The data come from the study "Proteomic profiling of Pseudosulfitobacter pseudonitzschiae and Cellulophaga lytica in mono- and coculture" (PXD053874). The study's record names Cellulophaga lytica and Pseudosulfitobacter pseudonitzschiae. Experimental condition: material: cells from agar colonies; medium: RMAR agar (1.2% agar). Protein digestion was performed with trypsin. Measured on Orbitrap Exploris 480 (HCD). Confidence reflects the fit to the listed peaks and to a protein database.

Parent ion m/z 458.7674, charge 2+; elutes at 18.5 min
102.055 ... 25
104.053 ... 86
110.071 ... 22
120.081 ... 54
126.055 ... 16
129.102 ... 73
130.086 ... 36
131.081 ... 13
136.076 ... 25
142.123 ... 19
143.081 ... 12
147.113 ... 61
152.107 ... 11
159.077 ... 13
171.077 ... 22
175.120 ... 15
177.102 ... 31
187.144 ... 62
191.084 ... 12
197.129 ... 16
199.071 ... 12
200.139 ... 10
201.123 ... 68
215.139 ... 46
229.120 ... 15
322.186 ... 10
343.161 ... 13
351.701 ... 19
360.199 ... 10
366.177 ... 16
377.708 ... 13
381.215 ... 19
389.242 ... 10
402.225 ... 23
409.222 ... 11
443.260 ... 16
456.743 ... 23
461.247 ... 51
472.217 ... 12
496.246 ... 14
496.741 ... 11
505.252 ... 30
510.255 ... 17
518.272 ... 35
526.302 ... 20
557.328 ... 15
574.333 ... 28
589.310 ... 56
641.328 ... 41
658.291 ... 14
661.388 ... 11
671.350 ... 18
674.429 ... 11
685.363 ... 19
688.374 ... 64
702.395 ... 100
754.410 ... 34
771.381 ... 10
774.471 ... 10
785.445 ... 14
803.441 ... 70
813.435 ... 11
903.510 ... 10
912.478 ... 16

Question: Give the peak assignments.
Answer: imm. H at 110.07, imm. F at 120.08, y1-H2O+ at 129.10, y1-NH3+ at 130.09, y1+ at 147.11, a2+ at 187.14, b2-H2O+ at 197.13, b2+ at 215.14, int(LAH) at 322.19, y6++ at 351.70, y3+ at 381.22, y7++ at 402.23, int(LAHS) at 409.22, y4+ at 518.27, y5+ at 589.31, y6-NH3+ at 685.36, y6+ at 702.40, y7+ at 803.44

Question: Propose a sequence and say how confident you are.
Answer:
1) LTLAHSFK (99%)
Further peaks fit a co-eluting peptide: ESMNGTIDHLEK (3+, m/z 458.55): y3+ at 389.24, y4+ at 526.30, y5+ at 641.33, y6+ at 754.41, y8+ at 912.48